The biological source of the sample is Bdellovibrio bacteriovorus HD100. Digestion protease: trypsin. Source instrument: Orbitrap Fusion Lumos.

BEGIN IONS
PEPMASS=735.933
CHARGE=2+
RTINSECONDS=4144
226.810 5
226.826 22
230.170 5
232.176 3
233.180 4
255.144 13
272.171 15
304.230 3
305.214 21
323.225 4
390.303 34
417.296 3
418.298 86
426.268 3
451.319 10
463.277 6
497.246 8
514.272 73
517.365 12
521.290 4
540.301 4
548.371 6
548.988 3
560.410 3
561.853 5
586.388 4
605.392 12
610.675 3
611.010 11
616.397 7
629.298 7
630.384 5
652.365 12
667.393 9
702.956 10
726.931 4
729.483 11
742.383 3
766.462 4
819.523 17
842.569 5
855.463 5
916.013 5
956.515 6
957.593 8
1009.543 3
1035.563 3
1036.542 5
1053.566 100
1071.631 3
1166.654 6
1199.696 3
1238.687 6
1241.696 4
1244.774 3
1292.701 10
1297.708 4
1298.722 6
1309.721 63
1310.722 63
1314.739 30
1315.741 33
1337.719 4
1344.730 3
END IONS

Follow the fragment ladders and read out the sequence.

For the precursor at m/z 735.933 in charge state 2+, the neutral mass is 1469.851 Da.

Starting from water plus a proton (19.018), the y series reads from the C-terminus:
y2 272.171: +253.153 = a gap that may be P + R (this step gives no order)
y4 514.272: +242.101 = a gap that may be N + Q (this step gives no order)
y5 629.298: +115.026 = D
y6 742.383: +113.085 = L/I
y7 855.463: +113.080 = L/I
y8 956.515: +101.052 = T
y9 1053.566: +97.051 = P
The whole peptide (MH+) lies 417.29 above the last y ion, matching L/I with the terminal +304.21

b ladder, read from the N-terminal end, beginning with a proton (1.007):
b1 418.298: +417.291 = L/I with the terminal +304.21
b3 616.397: +198.099 = a gap that may be P + T (this step gives no order)
b4 729.483: +113.086 = L/I
b5 842.569: +113.086 = L/I
b6 957.593: +115.024 = D
b7 1071.631: +114.038 = N
b8 1199.696: +128.065 = Q
Step from the final b ion to the whole peptide (MH+ - H2O): 253.15 = a gap that may be P + R (this step gives no order)

Partial sequence: [TMTpro]-LPTLLDNQ{253.153}. Each L may be isoleucine.

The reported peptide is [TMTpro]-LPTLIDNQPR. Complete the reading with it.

The gap of 253.153 is PR, calculated 253.154.
Calculated mass 1469.853 Da; observed 1469.851 Da.

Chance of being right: 0.99
Matched peaks: 272.171 -> y2; 514.272 -> y4; 629.298 -> y5; 742.383 -> y6; 855.463 -> y7; 956.515 -> y8; 1053.566 -> y9; 418.298 -> b1; 616.397 -> b3; 729.483 -> b4; 842.569 -> b5; 957.593 -> b6; 1071.631 -> b7; 1199.696 -> b8; 255.144 -> y2-NH3; 497.246 -> y4-NH3; 1035.563 -> y9-H2O; 1036.542 -> y9-NH3; 390.303 -> a1; 726.931 -> p-H2O 2+; 540.301 -> PTLID internal; 305.214 -> whole tag